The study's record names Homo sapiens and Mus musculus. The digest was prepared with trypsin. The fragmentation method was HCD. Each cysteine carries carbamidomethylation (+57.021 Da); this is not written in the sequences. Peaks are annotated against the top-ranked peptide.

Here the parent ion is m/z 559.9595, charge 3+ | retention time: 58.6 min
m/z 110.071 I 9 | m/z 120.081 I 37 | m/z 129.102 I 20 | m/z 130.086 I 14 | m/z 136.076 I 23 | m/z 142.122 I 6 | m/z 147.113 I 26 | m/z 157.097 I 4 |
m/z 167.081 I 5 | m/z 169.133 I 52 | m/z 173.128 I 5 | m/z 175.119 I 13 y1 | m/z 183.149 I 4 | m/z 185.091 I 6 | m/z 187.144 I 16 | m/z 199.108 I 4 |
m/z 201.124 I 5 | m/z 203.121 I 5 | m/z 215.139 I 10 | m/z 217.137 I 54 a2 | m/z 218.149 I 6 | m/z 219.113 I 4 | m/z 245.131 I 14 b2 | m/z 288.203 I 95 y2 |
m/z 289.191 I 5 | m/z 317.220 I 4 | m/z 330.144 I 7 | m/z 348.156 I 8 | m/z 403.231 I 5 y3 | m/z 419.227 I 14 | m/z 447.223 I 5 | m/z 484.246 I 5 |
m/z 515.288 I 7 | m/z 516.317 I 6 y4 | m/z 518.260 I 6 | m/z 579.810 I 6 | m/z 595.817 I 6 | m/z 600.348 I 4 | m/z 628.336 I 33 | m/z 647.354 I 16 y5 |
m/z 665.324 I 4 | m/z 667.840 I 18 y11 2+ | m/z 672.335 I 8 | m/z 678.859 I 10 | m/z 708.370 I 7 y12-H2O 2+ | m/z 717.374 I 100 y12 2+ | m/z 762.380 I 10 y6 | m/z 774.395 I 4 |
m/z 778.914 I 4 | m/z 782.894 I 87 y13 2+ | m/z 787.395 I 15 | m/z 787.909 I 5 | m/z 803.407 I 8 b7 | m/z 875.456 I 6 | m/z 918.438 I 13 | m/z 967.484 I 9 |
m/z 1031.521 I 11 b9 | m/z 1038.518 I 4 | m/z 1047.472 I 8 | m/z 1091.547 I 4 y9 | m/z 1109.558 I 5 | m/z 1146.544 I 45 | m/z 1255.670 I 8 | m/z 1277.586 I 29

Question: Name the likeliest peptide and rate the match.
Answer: IMVSRSELDMLDIR, secure, 99%